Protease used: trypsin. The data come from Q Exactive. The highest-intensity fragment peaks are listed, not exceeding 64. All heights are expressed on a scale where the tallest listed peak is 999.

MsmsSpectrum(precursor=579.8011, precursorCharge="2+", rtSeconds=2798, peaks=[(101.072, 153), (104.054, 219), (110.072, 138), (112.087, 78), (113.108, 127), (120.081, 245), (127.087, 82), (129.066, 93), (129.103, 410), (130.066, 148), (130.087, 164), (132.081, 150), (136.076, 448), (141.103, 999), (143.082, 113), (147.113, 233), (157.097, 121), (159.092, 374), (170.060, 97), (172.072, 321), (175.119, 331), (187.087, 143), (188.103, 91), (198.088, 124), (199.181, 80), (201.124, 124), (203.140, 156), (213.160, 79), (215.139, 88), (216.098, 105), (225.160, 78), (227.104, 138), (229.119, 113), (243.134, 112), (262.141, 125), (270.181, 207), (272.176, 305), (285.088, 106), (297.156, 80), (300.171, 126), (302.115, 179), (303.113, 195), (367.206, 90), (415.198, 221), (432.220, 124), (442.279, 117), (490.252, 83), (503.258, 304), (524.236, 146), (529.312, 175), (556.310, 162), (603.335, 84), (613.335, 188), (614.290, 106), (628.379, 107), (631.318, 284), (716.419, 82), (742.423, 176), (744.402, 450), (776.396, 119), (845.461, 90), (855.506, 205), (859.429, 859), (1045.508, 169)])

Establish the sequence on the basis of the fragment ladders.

In neutral form, the 2+ precursor at m/z 579.8011 has a mass of 1157.588 Da.

y series, read from the C-terminus, beginning at water plus a proton (19.018):
y1 175.119: +156.101 = R
y? 432.220: +257.101 = maybe A + W, or C(+57.02) + P, or E + Q; order not shown
y? 503.258: +71.038 = A
y? 631.318: +128.060 = Q
y? 744.402: +113.084 = L/I
y? 859.429: +115.027 = D
y? 1045.508: +186.079 = W
Beyond the last y ion, up to the whole peptide (MH+): 113.09 = L/I

From a start of one proton (1.007), the b ions read from the N-terminal end:
b2 300.171: +299.164 = maybe L/I + W; order not shown
b3 415.198: +115.027 = D

Combined: LWDLQA<257.101>R. These steps give only the mass of each gap. L is written for L/I.

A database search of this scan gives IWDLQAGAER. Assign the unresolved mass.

- GAE: calculated 257.101, observed 257.101
Calculated mass 1157.583 Da; observed 1157.588 Da.

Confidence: 99%
Ion assignments: {"101.072": "immonium Q", "112.087": "immonium R-NH3", "159.092": "immonium W", "175.119": "y1+", "272.176": "a2+", "300.171": "b2+", "415.198": "b3+", "432.220": "y4+", "503.258": "y5+", "614.290": "y6-NH3+", "631.318": "y6+", "744.402": "y7+", "859.429": "y8+", "1045.508": "y9+"}